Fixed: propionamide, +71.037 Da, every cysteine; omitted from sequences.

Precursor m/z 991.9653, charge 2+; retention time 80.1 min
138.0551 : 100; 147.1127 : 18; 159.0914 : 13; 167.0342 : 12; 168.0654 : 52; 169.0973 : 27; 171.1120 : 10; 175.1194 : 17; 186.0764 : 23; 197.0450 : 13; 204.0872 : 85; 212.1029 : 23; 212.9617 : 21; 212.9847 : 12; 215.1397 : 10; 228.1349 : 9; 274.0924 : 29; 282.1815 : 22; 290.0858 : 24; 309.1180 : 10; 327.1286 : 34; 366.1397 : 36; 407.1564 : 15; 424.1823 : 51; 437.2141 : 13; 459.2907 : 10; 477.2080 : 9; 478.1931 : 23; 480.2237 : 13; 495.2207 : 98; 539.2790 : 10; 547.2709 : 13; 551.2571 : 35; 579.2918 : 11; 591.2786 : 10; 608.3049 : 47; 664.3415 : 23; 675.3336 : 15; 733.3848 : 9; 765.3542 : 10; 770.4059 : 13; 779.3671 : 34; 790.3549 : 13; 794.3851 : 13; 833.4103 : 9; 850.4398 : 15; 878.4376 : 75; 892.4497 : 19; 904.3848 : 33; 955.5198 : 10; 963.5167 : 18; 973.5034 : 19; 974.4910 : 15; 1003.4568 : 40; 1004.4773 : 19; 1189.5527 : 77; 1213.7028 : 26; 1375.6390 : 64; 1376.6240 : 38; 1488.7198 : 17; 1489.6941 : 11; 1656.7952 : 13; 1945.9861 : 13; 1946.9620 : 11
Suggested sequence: (fo)-SPNPALWWVNDQGDEVK, 85%
Calculated monoisotopic mass: 1981.9170 Da; Precursor mass error: -0.5 ppm; Share of listed intensity explained: 40%; Bonds covered: 11 of 16; Protein: Acyl-coenzyme A synthetase ACSM1, mitochondrial (ACSM1, Q9BEA2); Residues the ladder does not order: S1-N3, G13-V16
Peak identities: 147.11 y_1, 547.27 y_5, 675.33 y_6, 790.35 y_7, 904.38 y_8, 1003.46 y_9, 1189.55 y_10, 1375.64 y_11, 1488.72 y_12, 1656.80 y_14, 327.13 b_3, 424.18 b_4, 495.22 b_5, 608.30 b_6, 794.39 b_7, 309.12 b_3-H2O, 407.16 b_4-NH3, 477.21 b_5-H2O, 478.19 b_5-NH3, 591.28 b_6-NH3, 282.18 int PAL, 159.09 W immonium

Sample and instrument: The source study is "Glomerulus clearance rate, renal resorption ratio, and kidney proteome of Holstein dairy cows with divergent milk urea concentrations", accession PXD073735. Organism(s): Bos taurus. The sample: strain: German Holstein; material: kidney cortex and medulla; medium: total mixed ration, 15% crude protein. The peptides result from digestion with trypsin. Note that the instrument was Q Exactive HF.